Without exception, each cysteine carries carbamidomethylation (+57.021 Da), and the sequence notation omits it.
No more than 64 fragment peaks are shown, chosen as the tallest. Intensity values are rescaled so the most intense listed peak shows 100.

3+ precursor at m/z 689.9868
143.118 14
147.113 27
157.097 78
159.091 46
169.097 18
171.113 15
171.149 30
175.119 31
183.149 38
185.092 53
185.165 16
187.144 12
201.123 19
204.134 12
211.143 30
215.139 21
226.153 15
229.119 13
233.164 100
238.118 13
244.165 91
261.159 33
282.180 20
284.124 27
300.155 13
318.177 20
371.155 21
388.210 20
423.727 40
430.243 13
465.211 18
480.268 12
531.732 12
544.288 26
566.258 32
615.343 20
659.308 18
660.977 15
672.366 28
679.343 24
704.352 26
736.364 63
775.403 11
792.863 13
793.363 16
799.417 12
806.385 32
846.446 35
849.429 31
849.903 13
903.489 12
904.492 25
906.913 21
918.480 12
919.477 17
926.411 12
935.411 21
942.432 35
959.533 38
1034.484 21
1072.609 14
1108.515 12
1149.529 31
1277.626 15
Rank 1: SPADLCFKDDLFN(deam)NWPK, 95%
Mods: deamidation on N13
Share of listed intensity explained: 42%
Bonds covered: 15 of 16
Stretches of unproven order: C6-F7
Assignments:
143.118 14 unassigned
147.113 27 y1
157.097 78 a2
159.091 46 immonium W
169.097 18 unassigned
171.113 15 unassigned
171.149 30 unassigned
175.119 31 unassigned
183.149 38 unassigned
185.092 53 b2
185.165 16 unassigned
187.144 12 unassigned
201.123 19 unassigned
204.134 12 unassigned
211.143 30 unassigned
215.139 21 unassigned
226.153 15 y2-H2O
229.119 13 unassigned
233.164 100 unassigned
238.118 13 b3-H2O
244.165 91 y2
261.159 33 unassigned
282.180 20 unassigned
284.124 27 internal PAD
300.155 13 internal ADL
318.177 20 unassigned
371.155 21 b4
388.210 20 unassigned
423.727 40 unassigned
430.243 13 y3
465.211 18 unassigned
480.268 12 unassigned
531.732 12 unassigned
544.288 26 y4
566.258 32 y9-H2O(2+)
615.343 20 unassigned
659.308 18 y5
660.977 15 y16(3+)
672.366 28 unassigned
679.343 24 unassigned
704.352 26 unassigned
736.364 63 unassigned
775.403 11 unassigned
792.863 13 y12(2+)
793.363 16 y12(2+) isotope
799.417 12 unassigned
806.385 32 y6
846.446 35 unassigned
849.429 31 unassigned
849.903 13 unassigned
903.489 12 unassigned
904.492 25 unassigned
906.913 21 y14(2+)
918.480 12 unassigned
919.477 17 y7
926.411 12 unassigned
935.411 21 unassigned
942.432 35 y15(2+)
959.533 38 unassigned
1034.484 21 y8
1072.609 14 unassigned
1108.515 12 unassigned
1149.529 31 y9
1277.626 15 y10

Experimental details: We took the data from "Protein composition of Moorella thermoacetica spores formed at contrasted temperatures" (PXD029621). The sample analysed here came from Moorella thermoacetica ATCC 39073. Sample conditions: strain: ATCC 39073; material: spores; treatment: sporulation at 55 °C; medium: meat liver agar; extract: total spore protein extract. Enzyme: trypsin. Spectra were recorded on Exactive Plus using HCD fragmentation.